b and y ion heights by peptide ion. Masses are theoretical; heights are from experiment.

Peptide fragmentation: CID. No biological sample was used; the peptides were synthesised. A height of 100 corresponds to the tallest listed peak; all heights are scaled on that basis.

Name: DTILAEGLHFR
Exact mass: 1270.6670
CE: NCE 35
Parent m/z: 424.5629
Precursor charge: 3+
	471.761(100) (y8 2+)
	528.303(60) (y9 2+)
	415.219(48) (y7 2+)
	217.082(12) (b2)
	443.250(9) (b4)
	330.166(9) (b3)
	175.119(6) (y1)
	315.180(5) (y5 2+)
	322.187(4) (y2)
	514.287(3) (b5)
	572.330(2) (y4)
	459.246(2) (y3)
	578.827(1) (y10 2+)
	643.330(1) (b6)
	629.352(1) (y5)
	230.127(1) (y3 2+)
	758.394(1) (y6)
	829.432(1) (y7)
	813.435(1) (b8)
	942.516(1) (y8)

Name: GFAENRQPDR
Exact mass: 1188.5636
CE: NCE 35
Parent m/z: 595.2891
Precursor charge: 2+
	1015.459(100) (b9)
	393.204(44) (y6 2+)
	803.379(21) (b7)
	387.199(20) (y3)
	175.119(17) (y1)
	515.257(13) (y4)
	675.321(13) (b6)
	493.244(5) (y8 2+)
	205.097(5) (b2)
	276.134(4) (b3)
	566.778(3) (y9 2+)
	457.726(2) (y7 2+)
	519.220(2) (b5)
	405.177(2) (b4)
	336.183(1) (y5 2+)
	785.401(1) (y6)
	290.146(1) (y2)
	900.432(1) (b8)
	671.358(1) (y5)
	914.444(1) (y7)
	450.720(1) (b8 2+)
	338.164(1) (b6 2+)
	402.193(1) (b7 2+)
	985.481(1) (y8)

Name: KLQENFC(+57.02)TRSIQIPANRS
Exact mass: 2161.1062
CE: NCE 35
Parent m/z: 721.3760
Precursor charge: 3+
	1017.513(100) (y17 2+)
	960.971(96) (y16 2+)
	896.942(55) (y15 2+)
	832.420(47) (y14 2+)
	544.284(35) (y5)
	701.865(23) (y12 2+)
	775.399(17) (y13 2+)
	809.922(16) (b13 2+)
	785.426(14) (y7)
	657.368(11) (y6)
	898.510(11) (y8)
	753.380(10) (b12 2+)
	689.351(10) (b11 2+)
	621.849(8) (y11 2+)
	589.293(5) (b9 2+)
	985.543(4) (y9)
	632.809(4) (b10 2+)
	242.186(3) (b2)
	499.287(3) (b4)
	571.325(3) (y10 2+)
	613.330(3) (b5)
	370.245(2) (b3)
	950.989(2) (b16 2+)
	1377.694(2) (b11)
	1021.477(1) (b8)
	760.399(1) (b6)
	511.242(1) (b8 2+)
	858.448(1) (b14 2+)
	272.646(1) (y5 2+)
	920.429(1) (b7)
	329.188(1) (y6 2+)
	447.231(1) (y4)
	224.119(1) (y4 2+)
	262.151(1) (y2)
	1264.610(1) (b10)
	493.275(1) (y9 2+)
	376.194(1) (y3)
	380.703(1) (b6 2+)
	1141.644(1) (y10)
	393.217(1) (y7 2+)
	250.147(1) (b4 2+)
	307.169(1) (b5 2+)
	1505.753(1) (b12)
	1618.837(1) (b13)
	1402.722(1) (y12)

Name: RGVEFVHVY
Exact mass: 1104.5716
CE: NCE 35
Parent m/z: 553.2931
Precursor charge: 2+
	413.222(100) (b7 2+)
	462.756(46) (b8 2+)
	688.378(22) (b6)
	825.437(14) (b7)
	418.208(4) (y3)
	281.150(4) (y2)
	589.309(2) (b5)
	442.241(2) (b4)
	182.081(1) (y1)
	664.345(1) (y5)
	517.277(1) (y4)
	344.692(1) (b6 2+)
	949.478(1) (y8)
	924.505(1) (b8)
	313.198(1) (b3)
	295.158(1) (b5 2+)
	793.388(1) (y6)
	892.456(1) (y7)
	214.130(1) (b2)
	397.198(1) (y6 2+)
	259.142(1) (y4 2+)

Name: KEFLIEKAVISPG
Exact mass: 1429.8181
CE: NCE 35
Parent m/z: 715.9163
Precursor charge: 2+
	1258.741(100) (b11)
	1171.708(99) (b10)
	629.874(67) (b11 2+)
	631.381(41) (b5)
	1058.625(35) (b9)
	800.451(28) (y8)
	678.400(28) (b12 2+)
	260.124(27) (y3)
	760.424(20) (b6)
	913.535(20) (y9)
	586.358(19) (b10 2+)
	1173.688(16) (y11)
	518.297(16) (b4)
	671.409(15) (y7)
	959.556(13) (b8)
	1302.730(13) (y12)
	888.519(12) (b7)
	258.145(7) (b2)
	1026.619(6) (y10)
	529.816(5) (b9 2+)
	405.213(5) (b3)
	543.314(4) (y6)
	472.277(3) (y5)
	373.208(3) (y4)
	587.348(2) (y11 2+)
	480.282(1) (b8 2+)
	457.271(1) (y9 2+)

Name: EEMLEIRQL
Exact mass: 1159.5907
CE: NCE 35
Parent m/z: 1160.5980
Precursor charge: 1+
	902.513(100) (y7)
	529.346(69) (y4)
	1031.555(53) (y8)
	901.445(49) (b7)
	1029.503(30) (b8)
	632.260(8) (b5)
	416.262(8) (y3)
	771.472(7) (y6)
	745.344(5) (b6)
	658.388(3) (y5)
	390.133(2) (b3)
	503.217(2) (b4)

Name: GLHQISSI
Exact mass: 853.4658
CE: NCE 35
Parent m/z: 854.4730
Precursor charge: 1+
	549.314(100) (b5)
	636.346(54) (b6)
	723.378(52) (b7)
	436.230(49) (b4)
	684.367(39) (y6)
	308.172(12) (b3)
	547.309(6) (y5)
	419.250(1) (y4)
	306.166(1) (y3)

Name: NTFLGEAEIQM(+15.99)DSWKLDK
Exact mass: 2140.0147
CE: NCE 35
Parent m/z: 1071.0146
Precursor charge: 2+
	776.430(100) (y6)
	1279.635(96) (y10)
	1665.779(80) (y14)
	889.935(76) (y15 2+)
	1479.715(70) (y12)
	1166.551(68) (y9)
	891.457(64) (y7)
	1408.678(62) (y11)
	833.393(61) (y14 2+)
	975.478(52) (b9)
	1103.537(41) (b10)
	997.962(37) (b17 2+)
	375.224(34) (y3)
	1365.599(32) (b12)
	1013.993(31) (y17 2+)
	363.166(29) (b3)
	503.319(28) (y4)
	862.394(27) (b8)
	689.398(27) (y5)
	940.448(22) (b16 2+)
	1608.757(16) (y13)
	1638.710(16) (b14)
	733.352(15) (b7)
	662.314(14) (b6)
	476.250(14) (b4)
	1778.863(14) (y15)
	1766.805(13) (b15)
	1879.890(13) (b16)
	1250.572(12) (b11)
	804.882(9) (y13 2+)
	1994.916(9) (b17)
	1452.631(8) (b13)
	740.361(8) (y12 2+)
	533.272(5) (b5)
	1925.931(5) (y16)
	704.842(4) (y11 2+)
	883.906(4) (b15 2+)

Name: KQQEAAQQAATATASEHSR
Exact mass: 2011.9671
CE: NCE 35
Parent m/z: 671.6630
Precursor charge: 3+
	787.369(100) (y7)
	656.336(79) (b6)
	615.284(69) (y5)
	615.297(69) (y12 2+)
	686.322(56) (y6)
	858.406(53) (y8)
	959.454(49) (y9)
	942.943(43) (y18 2+)
	784.395(41) (b7)
	578.291(34) (b11 2+)
	492.249(31) (b9 2+)
	585.299(29) (b5)
	878.914(29) (y17 2+)
	528.253(27) (y4)
	1030.491(27) (y10)
	876.419(25) (b17 2+)
	399.210(22) (y3)
	551.268(20) (y11 2+)
	750.363(20) (y15 2+)
	515.749(18) (y10 2+)
	1054.528(18) (b10)
	714.845(18) (y14 2+)
	456.730(17) (b8 2+)
	394.188(17) (y7 2+)
	480.231(17) (y9 2+)
	429.707(15) (y8 2+)
	514.262(13) (b4)
	385.219(12) (b3)
	983.490(11) (b9)
	262.151(9) (y2)
	613.810(9) (b12 2+)
	912.453(8) (b8)
	743.368(7) (b15 2+)
	1101.528(6) (y11)
	328.672(6) (b6 2+)
	1229.587(5) (y12)
	1226.612(5) (b12)
	257.161(5) (b2)
	699.852(5) (b14 2+)
	1155.575(4) (b11)
	343.664(4) (y6 2+)
	392.701(3) (b7 2+)
	1327.660(2) (b13)
	679.326(2) (y13 2+)
	200.109(2) (y3 2+)
	308.146(1) (y5 2+)
	293.153(1) (b5 2+)
	264.630(1) (y4 2+)

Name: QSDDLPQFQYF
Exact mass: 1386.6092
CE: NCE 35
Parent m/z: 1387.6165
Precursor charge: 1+
	829.388(100) (y6)
	1222.537(17) (b10)
	1059.474(16) (b9)
	931.416(8) (b8)
	942.472(8) (y7)
	784.347(3) (b7)
	656.289(2) (b6)
	604.277(2) (y4)
	1172.526(2) (y9)
	1057.499(1) (y8)
	457.208(1) (y3)
	1259.558(1) (y10)
	559.236(1) (b5)
	732.335(1) (y5)

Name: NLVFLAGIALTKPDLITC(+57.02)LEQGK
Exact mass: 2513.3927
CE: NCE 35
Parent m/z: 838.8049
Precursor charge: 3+
	1094.606(100) (y20 2+)
	1144.140(67) (y21 2+)
	701.374(47) (y12 2+)
	637.326(36) (y11 2+)
	929.011(34) (y17 2+)
	1273.646(29) (y11)
	808.440(28) (y14 2+)
	1021.072(23) (y19 2+)
	964.530(23) (y18 2+)
	1113.667(21) (b11)
	751.898(18) (y13 2+)
	900.500(16) (y16 2+)
	1241.762(15) (b12)
	828.498(13) (b8)
	899.535(12) (b9)
	1012.619(12) (b10)
	327.203(11) (b3)
	734.350(8) (y6)
	658.392(8) (b6)
	948.482(8) (y8)
	1092.111(7) (b20 2+)
	783.966(6) (b15 2+)
	574.320(6) (y5)
	587.355(5) (b5)
	474.271(5) (b4)
	461.235(5) (y4)
	1027.590(5) (b19 2+)
	1184.651(4) (b22 2+)
	727.424(4) (b14 2+)
	621.384(4) (b12 2+)
	1156.140(3) (b21 2+)
	1061.566(3) (y9)
	715.414(3) (b7)
	332.193(3) (y3)
	1176.593(2) (y10)
	891.032(2) (b17 2+)
	418.203(2) (y7 2+)
	1680.009(1) (b16)
	1566.925(1) (b15)
	531.287(1) (y9 2+)
	1502.788(1) (y13)
	1401.741(1) (y12)
	1200.682(1) (y22 2+)
	1338.814(1) (b13)
	287.663(1) (y5 2+)
	1453.841(1) (b14)
	1781.057(1) (b17)

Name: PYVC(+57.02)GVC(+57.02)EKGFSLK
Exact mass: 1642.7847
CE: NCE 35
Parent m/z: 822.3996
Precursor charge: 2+
	692.342(100) (y12 2+)
	692.805(100) (b12 2+)
	968.487(64) (y8)
	1284.608(63) (y11)
	1124.577(62) (y10)
	676.312(39) (b6)
	773.873(37) (y13 2+)
	551.319(33) (y5)
	679.414(28) (y6)
	1383.676(24) (y12)
	261.123(24) (b2)
	1384.602(21) (b12)
	360.192(21) (b3)
	965.386(18) (b8)
	1297.570(17) (b11)
	642.807(17) (y11 2+)
	1093.480(16) (b9)
	520.222(15) (b4)
	808.456(13) (y7)
	577.244(12) (b5)
	1067.555(11) (y9)
	347.229(10) (y3)
	649.289(9) (b11 2+)
	1497.687(9) (b13)
	749.347(9) (b13 2+)
	836.343(6) (b7)
	494.297(6) (y4)
	534.281(5) (y9 2+)
	1150.502(5) (b10)
	260.197(4) (y2)
	562.792(4) (y10 2+)
	1546.739(2) (y13)
	575.755(2) (b10 2+)
	547.244(2) (b9 2+)